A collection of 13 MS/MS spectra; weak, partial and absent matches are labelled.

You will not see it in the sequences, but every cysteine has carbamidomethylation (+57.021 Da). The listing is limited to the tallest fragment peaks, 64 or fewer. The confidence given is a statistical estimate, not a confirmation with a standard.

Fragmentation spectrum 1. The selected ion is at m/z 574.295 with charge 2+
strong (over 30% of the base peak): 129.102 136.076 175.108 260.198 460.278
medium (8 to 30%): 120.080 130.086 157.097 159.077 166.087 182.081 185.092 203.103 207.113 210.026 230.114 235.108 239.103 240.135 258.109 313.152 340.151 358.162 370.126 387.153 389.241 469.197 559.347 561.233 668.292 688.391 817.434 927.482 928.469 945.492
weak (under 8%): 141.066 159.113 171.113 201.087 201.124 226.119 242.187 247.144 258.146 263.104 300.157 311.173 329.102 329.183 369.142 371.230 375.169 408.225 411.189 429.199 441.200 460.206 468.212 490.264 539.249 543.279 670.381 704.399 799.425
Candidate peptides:
1) TTQEEVAEKL (confident)
Modified residues: none; Bonds covered: 7 of 9
Annotated peaks:
- y2, 260.198
- y3, 389.241
- y4, 460.278
- y5, 559.347
- y6, 688.391
- y7, 817.434
- y8, 945.492
- b2, 203.103
- b4, 460.206
- y2-18, 242.187
- y3-18, 371.230
- y6-18, 670.381
- y7-18, 799.425
- y8-18, 927.482
- y8-17, 928.469
- b2-18, 185.092
- b3-18, 313.152
- a2, 175.108
- int EVA, 300.157
- int AEK-18, 311.173
- int AEK, 329.183
- int EEV-18, 340.151
- int EEV, 358.162
- int QEE-18, 369.142
- int QEE, 387.153
- int EEVA, 429.199

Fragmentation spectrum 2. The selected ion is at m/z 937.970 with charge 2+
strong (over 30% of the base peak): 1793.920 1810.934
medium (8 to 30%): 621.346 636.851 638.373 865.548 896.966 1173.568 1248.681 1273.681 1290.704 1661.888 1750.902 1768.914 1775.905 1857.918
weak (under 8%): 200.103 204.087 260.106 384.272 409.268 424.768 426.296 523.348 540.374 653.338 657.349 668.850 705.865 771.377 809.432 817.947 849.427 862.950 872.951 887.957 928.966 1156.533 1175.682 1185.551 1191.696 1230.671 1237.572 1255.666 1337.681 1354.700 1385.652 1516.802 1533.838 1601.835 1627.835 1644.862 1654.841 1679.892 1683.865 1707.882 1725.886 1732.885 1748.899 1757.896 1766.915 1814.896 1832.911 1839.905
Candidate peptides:
1) RLRPDRVAM[Oxidation]QDATAQM (probable)
Modified residues: oxidation on M9; Bonds covered: 5 of 15
Annotated peaks:
- y11, 1237.572
- b3, 426.296
- b4, 523.348
- b5, 638.373
- b11, 1354.700
- b15, 1725.886
- y2-18, 260.106
- y11-64, 1173.568
- y13-64, 1385.652
- y15-64, 1654.841
- b3-17, 409.268
- b5-17, 621.346
- b10-64, 1175.682
- b11-64, 1290.704
- b11-17, 1337.681
- b11-18(2+), 668.850
- b14-64, 1533.838
- b15-64, 1661.888
- b15-18, 1707.882
- precursor-18(2+), 928.966

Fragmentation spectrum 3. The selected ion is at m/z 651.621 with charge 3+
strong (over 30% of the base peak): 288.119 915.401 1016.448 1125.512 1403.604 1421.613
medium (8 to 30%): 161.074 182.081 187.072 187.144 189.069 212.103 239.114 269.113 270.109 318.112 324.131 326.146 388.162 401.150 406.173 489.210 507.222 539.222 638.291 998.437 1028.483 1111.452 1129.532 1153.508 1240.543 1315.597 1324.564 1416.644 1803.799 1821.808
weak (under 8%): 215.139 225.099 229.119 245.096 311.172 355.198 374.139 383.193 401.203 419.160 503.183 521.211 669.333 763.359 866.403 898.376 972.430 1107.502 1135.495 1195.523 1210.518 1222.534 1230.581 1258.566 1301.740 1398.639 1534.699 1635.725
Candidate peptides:
1) MGETLPNVSRDMDTHSY (confident)
Modified residues: none; Bonds covered: 12 of 16
Annotated peaks:
- y1, 182.081
- y2, 269.113
- y3, 406.173
- y4, 507.222
- y9, 1111.452
- y10, 1210.518
- y11, 1324.564
- y12, 1421.613
- y13, 1534.699
- y16, 1821.808
- b2, 189.069
- b3, 318.112
- b4, 419.160
- y3-18, 388.162
- y4-18, 489.210
- y12-18, 1403.604
- y16-18, 1803.799
- b4-18, 401.150
- a2, 161.074
- int GET-18, 270.109
- int GET, 288.119
- int PNV, 311.172
- int THS, 326.146
- int GETL, 401.203
- int PNVSRD, 669.333

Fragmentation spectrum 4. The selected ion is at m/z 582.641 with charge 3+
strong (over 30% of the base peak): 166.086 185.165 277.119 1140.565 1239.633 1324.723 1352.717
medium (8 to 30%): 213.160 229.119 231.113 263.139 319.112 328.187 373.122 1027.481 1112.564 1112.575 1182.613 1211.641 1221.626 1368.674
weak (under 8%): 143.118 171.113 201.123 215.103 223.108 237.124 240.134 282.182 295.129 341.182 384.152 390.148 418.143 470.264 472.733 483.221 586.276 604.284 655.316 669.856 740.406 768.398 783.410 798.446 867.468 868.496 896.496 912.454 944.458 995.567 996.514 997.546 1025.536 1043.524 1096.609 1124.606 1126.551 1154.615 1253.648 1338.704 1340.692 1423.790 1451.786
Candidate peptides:
1) IVDEKGRPTGEGIVEF (confident)
Modified residues: none; Bonds covered: 8 of 15
Annotated peaks:
- y1, 166.086
- y2, 295.129
- b2, 213.160
- b3, 328.187
- b7, 798.446
- b11, 1182.613
- b12, 1239.633
- b13, 1352.717
- b14, 1451.786
- y2-18, 277.119
- b12-18, 1221.626
- a2, 185.165
- a11, 1154.615
- a12, 1211.641
- a13, 1324.723
- a14, 1423.790
- int GI-28, 143.118
- int GI, 171.113
- int VE-28, 201.123
- int VD, 215.103
- int VE, 229.119

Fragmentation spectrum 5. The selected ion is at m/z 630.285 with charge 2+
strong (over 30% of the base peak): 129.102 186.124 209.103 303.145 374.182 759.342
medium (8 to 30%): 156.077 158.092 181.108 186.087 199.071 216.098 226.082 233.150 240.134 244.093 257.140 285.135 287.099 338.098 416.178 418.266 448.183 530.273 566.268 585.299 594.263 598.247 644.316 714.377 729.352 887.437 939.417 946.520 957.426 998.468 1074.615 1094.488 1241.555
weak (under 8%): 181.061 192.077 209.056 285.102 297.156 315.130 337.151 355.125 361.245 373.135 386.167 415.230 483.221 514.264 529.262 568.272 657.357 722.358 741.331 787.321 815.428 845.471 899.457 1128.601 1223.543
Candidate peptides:
1) ENEKN[Deamidated]NGVAHF (probable)
2) ENEKNN[Deamidated]GVAHF (unlikely)
Modified residues: deamidation on N5; Bonds covered: 9 of 10
Annotated peaks, taking the likeliest candidate:
- y2, 303.145
- y3, 374.182
- y5, 530.273
- y6, 644.316
- y7, 759.342
- y8, 887.437
- b2, 244.093
- b3, 373.135
- b7, 787.321
- b9, 957.426
- b10, 1094.488
- y2-18, 285.135
- y9-18, 998.468
- b2-18, 226.082
- b3-18, 355.125
- b4-18, 483.221
- b5-18, 598.247
- b9-18, 939.417
- a2, 216.098
- int N[Deamidated]NG, 287.099
- int N[Deamidated]NGV, 386.167

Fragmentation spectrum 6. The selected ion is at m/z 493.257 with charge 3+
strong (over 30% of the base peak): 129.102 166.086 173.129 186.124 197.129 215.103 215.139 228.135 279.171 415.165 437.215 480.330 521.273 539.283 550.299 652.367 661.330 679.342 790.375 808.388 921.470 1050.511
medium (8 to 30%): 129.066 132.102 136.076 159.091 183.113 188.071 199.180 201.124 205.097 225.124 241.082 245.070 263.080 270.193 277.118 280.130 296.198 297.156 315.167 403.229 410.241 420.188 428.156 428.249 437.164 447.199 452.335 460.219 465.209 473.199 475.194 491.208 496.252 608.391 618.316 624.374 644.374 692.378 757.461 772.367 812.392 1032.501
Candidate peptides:
1) ELGKEIEEIRDF (confident)
Modified residues: none; Bonds covered: 8 of 11
Annotated peaks:
- y1, 166.086
- y3, 437.215
- y4, 550.299
- y5, 679.342
- y6, 808.388
- y7, 921.470
- y8, 1050.511
- y10(2+), 618.316
- b4, 428.249
- b9(2+), 521.273
- y3-17, 420.188
- y5-18, 661.330
- y6-18, 790.375
- y8-18, 1032.501
- b2-18, 225.124
- b4-18, 410.241
- b5-18, 539.283
- b6-18, 652.367
- a2, 215.139
- int GK, 186.124
- int IR, 270.193
- int GKE-18, 297.156
- int GKE, 315.167

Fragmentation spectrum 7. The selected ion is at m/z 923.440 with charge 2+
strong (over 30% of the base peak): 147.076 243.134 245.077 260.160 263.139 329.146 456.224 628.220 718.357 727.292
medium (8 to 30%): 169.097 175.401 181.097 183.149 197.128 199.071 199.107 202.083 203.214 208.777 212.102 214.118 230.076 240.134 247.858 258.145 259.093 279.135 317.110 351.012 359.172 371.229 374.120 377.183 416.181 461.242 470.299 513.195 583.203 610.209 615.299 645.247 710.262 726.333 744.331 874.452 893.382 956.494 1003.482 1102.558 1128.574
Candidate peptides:
1) VDNSDNVVEKIEDELQ (confident)
Modified residues: none; Bonds covered: 8 of 15
Annotated peaks:
- y1, 147.076
- y2, 260.160
- y7, 874.452
- y8, 1003.482
- y9, 1102.558
- b3, 329.146
- b4, 416.181
- b6, 645.247
- y2-17, 243.134
- b5-18, 513.195
- b6-17, 628.220
- b7-17, 727.292
- int DNS, 317.110
- int EKI, 371.229
- int EDE, 374.120
- int VEKI, 470.299

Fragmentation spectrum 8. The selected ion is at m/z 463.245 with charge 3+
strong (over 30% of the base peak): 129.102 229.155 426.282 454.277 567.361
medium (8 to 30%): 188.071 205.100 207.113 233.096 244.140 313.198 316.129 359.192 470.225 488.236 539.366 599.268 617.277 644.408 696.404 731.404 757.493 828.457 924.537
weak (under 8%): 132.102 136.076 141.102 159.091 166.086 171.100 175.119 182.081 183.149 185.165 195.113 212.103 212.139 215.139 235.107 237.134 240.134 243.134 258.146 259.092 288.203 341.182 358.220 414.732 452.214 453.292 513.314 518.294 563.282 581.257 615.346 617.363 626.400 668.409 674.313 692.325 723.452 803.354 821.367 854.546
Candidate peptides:
1) RSPILEETKEW (confident)
Modified residues: none; Bonds covered: 7 of 10
Annotated peaks:
- y1, 205.100
- y4, 563.282
- y5, 692.325
- y6, 821.367
- b2, 244.140
- b3(2+), 171.100
- b4, 454.277
- b5, 567.361
- b6, 696.404
- y2-18, 316.129
- y5-18, 674.313
- y6-18, 803.354
- a3, 313.198
- a4, 426.282
- a5, 539.366
- a6, 668.409
- int ETK-18, 341.182
- int ETK, 359.192
- int EETK, 488.236
- imm(W), 159.091

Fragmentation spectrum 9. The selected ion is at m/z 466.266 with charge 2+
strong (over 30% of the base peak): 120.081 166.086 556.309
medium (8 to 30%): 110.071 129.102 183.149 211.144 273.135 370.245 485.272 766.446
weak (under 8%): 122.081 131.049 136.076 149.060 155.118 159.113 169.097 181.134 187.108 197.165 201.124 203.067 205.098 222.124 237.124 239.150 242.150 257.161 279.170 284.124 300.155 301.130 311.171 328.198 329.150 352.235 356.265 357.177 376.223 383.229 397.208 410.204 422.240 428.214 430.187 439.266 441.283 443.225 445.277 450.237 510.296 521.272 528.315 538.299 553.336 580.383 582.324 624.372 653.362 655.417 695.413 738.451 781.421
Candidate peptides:
1) KQLDAPLF (confident)
Modified residues: none; Bonds covered: 6 of 7
Annotated peaks:
- y1, 166.086
- y2, 279.170
- y3, 376.223
- b2, 257.161
- b3, 370.245
- b4, 485.272
- b5, 556.309
- b6, 653.362
- b7, 766.446
- b2-18, 239.150
- b3-18, 352.235
- b5-18, 538.299
- a5, 528.315
- a7, 738.451
- int AP, 169.097
- int PL-28, 183.149
- int PL, 211.144
- int QL, 242.150
- int DAP, 284.124
- int LDA, 300.155
- int QLD, 357.177
- int LDAP, 397.208
- int QLDA, 428.214
- imm(F), 120.081

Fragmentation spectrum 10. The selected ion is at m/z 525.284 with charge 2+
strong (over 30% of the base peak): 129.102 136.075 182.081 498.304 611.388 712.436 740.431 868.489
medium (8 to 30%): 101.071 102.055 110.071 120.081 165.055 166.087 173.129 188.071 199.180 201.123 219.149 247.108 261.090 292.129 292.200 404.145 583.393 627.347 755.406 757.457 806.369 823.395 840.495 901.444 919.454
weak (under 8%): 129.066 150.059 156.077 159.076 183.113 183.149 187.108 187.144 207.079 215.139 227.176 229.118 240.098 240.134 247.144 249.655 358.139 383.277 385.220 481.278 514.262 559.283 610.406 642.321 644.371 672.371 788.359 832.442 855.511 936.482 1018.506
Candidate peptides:
1) ILRDIEQY (confident)
Modified residues: none; Bonds covered: 7 of 7
Annotated peaks:
- y1, 182.081
- y6, 823.395
- y7, 936.482
- b2, 227.176
- b3, 383.277
- b4, 498.304
- b4(2+), 249.655
- b5, 611.388
- b6, 740.431
- b7, 868.489
- y2-18, 292.129
- y6-17, 806.369
- y7-17, 919.454
- b4-17, 481.278
- a2, 199.180
- a5, 583.393
- a6, 712.436
- a7, 840.495
- int DI-28, 201.123
- int DI, 229.118
- int LRD, 385.220
- int RDIE, 514.262
- imm(Q), 101.071
- imm(E), 102.055
- imm(Y), 136.075

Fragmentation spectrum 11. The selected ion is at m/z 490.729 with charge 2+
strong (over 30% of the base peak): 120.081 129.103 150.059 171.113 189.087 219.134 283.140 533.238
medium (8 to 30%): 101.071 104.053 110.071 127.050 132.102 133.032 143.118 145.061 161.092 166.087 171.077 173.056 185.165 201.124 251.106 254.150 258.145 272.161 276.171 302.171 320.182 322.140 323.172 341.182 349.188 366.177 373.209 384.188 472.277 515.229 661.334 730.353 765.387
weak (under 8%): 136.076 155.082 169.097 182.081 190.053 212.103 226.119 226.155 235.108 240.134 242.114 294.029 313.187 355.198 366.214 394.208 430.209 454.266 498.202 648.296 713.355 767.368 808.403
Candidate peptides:
1) GDFKPGQTM (confident)
Modified residues: none; Bonds covered: 5 of 8
Annotated peaks:
- y1, 150.059
- y2, 251.106
- y5, 533.238
- y6, 661.334
- y7, 808.403
- b2, 173.056
- b7, 730.353
- y5-18, 515.229
- b4-18, 430.209
- a2, 145.061
- int PGQ, 283.140
- int PGQT, 384.188
- imm(Q), 101.071
- imm(M), 104.053
- imm(F), 120.081

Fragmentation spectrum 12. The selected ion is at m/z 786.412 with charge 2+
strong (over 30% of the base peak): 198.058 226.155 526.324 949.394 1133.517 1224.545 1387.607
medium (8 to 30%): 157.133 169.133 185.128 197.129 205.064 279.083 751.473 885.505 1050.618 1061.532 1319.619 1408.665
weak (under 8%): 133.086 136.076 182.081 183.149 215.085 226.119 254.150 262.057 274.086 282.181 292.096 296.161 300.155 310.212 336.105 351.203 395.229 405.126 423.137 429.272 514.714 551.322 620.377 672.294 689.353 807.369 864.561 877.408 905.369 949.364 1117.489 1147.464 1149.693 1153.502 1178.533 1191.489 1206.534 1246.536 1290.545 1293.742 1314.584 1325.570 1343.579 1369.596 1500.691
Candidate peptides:
1) MM[Oxidation]GSVGEIPKPPTVL (likely)
2) M[Oxidation]MGSVGEIPKPPTVL (unlikely)
Annotated peaks, taking the likeliest candidate:
- y4, 429.272
- y5, 526.324
- y7, 751.473
- y8, 864.561
- y10, 1050.618
- y11, 1149.693
- y13, 1293.742
- b2, 279.083
- b3, 336.105
- b4, 423.137
- b2-64, 215.085
- b4-18, 405.126
- int M[Oxidation]GS-18, 274.086
- int M[Oxidation]GS, 292.096
- int PPT, 296.161
- int GEI, 300.155
- int PPTV, 395.229
- int PKPPTV, 620.377

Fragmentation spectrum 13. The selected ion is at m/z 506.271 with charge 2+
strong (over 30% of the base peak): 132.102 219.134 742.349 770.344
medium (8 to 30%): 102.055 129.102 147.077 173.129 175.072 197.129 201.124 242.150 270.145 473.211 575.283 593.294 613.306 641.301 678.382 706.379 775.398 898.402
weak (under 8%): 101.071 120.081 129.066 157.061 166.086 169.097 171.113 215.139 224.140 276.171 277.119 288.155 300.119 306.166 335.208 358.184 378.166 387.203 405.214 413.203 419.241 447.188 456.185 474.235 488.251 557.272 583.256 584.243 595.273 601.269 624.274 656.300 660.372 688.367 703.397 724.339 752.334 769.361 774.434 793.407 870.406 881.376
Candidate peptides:
1) KFETSISSL (confident)
Modified residues: none; Bonds covered: 6 of 8
Annotated peaks:
- y1, 132.102
- y2, 219.134
- y3, 306.166
- b2, 276.171
- b3, 405.214
- b5, 593.294
- b6, 706.379
- b7, 793.407
- y2-18, 201.124
- y3-18, 288.155
- b3-18, 387.203
- b4-18, 488.251
- b5-18, 575.283
- b6-18, 688.367
- b7-18, 775.398
- a6, 678.382
- int FET, 378.166
- imm(E), 102.055
- imm(F), 120.081

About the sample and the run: Source organism: Caenorhabditis elegans. The study asks whether the disordered C-terminal domain of the synaptonemal complex protein SYP-4 carries phosphorylation sites that regulate meiotic crossovers in C. elegans. HA-tagged SYP-4 was immunoprecipitated from meiotic nuclei of synchronised young adults (three biological replicates; two trypsin-digested, one chymotrypsin-digested) and analysed for phosphosites. There are no treatment or genotype comparisons. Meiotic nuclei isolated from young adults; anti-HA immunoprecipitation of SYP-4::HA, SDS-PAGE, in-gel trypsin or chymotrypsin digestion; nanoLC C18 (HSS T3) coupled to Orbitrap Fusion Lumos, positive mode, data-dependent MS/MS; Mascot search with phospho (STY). Peptides were generated by digestion with chymotrypsin.